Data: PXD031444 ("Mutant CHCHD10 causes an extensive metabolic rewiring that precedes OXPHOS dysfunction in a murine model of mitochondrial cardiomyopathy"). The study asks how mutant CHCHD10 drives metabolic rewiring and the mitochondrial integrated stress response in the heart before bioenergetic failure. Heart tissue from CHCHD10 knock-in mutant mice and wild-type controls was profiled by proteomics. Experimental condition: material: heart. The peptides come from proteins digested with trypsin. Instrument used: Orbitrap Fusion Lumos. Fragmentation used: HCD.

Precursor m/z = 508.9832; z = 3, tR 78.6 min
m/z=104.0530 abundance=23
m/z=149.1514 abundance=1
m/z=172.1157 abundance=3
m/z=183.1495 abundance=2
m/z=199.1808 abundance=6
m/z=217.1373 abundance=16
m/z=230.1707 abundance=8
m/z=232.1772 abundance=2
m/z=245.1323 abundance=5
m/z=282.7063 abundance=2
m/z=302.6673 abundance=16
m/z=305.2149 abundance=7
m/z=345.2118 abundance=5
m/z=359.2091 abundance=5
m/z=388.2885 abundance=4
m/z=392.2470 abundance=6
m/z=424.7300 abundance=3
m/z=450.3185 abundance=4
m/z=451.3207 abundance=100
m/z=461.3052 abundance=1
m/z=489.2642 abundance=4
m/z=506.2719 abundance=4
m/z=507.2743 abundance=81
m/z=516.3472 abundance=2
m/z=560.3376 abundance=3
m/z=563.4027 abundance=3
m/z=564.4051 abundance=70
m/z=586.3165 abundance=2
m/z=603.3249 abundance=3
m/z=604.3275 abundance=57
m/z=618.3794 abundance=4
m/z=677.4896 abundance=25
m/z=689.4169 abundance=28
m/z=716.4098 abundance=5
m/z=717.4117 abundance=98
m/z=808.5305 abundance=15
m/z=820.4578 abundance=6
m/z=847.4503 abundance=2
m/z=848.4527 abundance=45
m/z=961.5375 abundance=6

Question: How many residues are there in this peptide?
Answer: Residues: 8.

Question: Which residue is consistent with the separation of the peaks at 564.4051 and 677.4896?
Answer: Subtraction gives 113.0845, which matches the residue mass of leucine or isoleucine (L/I) (113.0841).

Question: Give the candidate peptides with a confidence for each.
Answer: [TMTpro]-SDPIMLLK[TMTpro]
ID confidence: confident, 99%

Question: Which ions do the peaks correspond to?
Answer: 104.05: immonium M, 217.14: int IM-CO, 245.13: int IM, 282.71: y2^2, 305.21: whole tag, 392.25: b1, 451.32: y1, 489.26: b2-H2O, 507.27: b2, 564.41: y2, 586.32: b3-H2O, 604.33: b3, 677.49: y3, 689.42: a4, 717.41: b4, 808.53: y4, 820.46: a5, 848.45: b5, 961.54: b6

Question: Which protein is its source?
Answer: Pyruvate dehydrogenase E1 component subunit alpha, somatic form, mitochondrial (Pdha1, P35486), residues 314 to 321.

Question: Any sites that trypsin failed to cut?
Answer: Zero missed sites.

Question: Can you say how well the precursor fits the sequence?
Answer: Theory gives m/z 508.9820; the error is then +2.3 ppm.